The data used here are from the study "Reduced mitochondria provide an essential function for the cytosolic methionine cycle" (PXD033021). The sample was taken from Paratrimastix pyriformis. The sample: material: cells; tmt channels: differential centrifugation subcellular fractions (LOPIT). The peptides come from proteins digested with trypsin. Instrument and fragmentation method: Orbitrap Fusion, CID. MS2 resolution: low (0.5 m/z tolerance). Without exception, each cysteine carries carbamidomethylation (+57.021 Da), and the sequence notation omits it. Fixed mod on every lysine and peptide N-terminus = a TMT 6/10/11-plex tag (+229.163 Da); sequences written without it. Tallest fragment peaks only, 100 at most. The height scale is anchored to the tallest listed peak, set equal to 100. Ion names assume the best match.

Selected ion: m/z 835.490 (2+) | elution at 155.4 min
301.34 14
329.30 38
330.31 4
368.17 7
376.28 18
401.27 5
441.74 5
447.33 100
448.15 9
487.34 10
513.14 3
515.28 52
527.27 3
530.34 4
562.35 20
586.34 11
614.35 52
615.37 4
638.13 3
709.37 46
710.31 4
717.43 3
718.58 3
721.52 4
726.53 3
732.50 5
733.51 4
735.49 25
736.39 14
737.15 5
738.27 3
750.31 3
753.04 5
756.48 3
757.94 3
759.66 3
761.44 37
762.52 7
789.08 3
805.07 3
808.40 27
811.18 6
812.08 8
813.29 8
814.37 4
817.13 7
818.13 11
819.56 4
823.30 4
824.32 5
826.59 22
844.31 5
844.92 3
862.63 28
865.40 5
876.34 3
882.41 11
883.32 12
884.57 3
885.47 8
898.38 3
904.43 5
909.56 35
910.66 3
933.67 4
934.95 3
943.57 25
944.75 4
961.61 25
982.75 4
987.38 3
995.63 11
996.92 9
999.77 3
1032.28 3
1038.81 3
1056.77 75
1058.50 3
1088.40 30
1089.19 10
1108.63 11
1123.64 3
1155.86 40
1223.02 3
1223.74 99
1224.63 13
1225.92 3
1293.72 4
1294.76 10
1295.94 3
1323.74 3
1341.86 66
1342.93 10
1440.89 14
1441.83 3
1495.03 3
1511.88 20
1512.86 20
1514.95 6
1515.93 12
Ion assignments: y_1 +K 376.28; y_2 +A 447.33; y_3 +D 562.35; y_4 +F 709.37; y_5 +V 808.40; y_6 +T 909.56; y_7 +F 1056.77; y_8 +V 1155.86; y_9 +W 1341.86; b_1 +V 329.30; b_2 +W 515.28; b_3 +V 614.35; b_4 +F 761.44; b_5 +T 862.63; b_6 +V 961.61; b_7 +F 1108.63; b_8 +D 1223.74; b_9 +A 1294.76; y_9-H2O 1323.74; b_6-H2O 943.57; a_1 301.34; a_2 487.34; a_3 586.34; p-H2O++ 826.59; y_2 iso1 448.15; b_3 iso1 615.37; y_4 iso1 710.31; b_4 iso1 762.52; y_6 iso1 910.66; b_6-H2O iso1 944.75; b_8 iso1 1224.63; b_9 iso1 1295.94; y_9 iso1 1342.93
Putative IDs:
  VWVFTVFDAK 0.99
PTMs: only the fixed ones
Calculated mass: 1668.9645 Da
Explained intensity: 69%
Bond coverage: 9 of 9
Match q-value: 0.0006
Organism: Paratrimastix pyriformis
Observed mass: 1668.965 Da
Peptide ends: one end was not made by the enzyme
Order taken from the database: none